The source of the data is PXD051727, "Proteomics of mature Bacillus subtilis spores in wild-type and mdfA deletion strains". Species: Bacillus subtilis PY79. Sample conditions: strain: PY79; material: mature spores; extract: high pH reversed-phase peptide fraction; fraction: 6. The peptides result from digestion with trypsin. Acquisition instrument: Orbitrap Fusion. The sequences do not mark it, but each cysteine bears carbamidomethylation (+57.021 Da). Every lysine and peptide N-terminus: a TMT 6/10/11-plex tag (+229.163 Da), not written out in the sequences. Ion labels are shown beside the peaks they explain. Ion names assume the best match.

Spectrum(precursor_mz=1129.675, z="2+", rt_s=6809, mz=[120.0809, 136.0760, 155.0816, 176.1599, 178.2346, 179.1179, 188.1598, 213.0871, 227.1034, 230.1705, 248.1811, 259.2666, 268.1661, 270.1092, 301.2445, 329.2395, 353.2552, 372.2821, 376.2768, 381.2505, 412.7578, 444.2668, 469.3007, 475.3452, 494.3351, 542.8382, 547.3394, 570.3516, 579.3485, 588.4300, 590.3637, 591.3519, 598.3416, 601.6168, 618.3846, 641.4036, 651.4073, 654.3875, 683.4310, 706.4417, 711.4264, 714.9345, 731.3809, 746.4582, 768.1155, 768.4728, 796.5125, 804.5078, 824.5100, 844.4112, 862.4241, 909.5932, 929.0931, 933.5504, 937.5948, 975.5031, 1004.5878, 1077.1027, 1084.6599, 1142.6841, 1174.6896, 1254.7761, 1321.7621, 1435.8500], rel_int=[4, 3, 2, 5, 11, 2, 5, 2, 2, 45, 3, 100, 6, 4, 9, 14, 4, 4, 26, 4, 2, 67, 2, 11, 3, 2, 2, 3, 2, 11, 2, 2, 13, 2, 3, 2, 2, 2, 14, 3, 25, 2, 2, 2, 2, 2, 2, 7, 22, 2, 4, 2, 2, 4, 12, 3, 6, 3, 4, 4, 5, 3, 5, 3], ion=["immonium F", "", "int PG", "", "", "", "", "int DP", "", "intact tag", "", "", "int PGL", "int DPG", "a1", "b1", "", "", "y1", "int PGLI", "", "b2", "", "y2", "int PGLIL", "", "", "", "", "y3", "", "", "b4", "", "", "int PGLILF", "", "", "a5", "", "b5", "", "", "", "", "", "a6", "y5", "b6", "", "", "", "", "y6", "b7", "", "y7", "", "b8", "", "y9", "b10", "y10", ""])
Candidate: VDPGLILFGLAESELVK
Confidence in the match: secure
Modifications: only the fixed ones | Calculated mass: 2257.3339 Da | Explained intensity: 62% | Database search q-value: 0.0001 | Source protein: 5-oxoprolinase subunit A (pxpA, P42963) | Location: 136-152 | Precursor neutral mass: 2257.335 Da | Order not shown by the fragments: P3-G4, G9-L10, S13-E14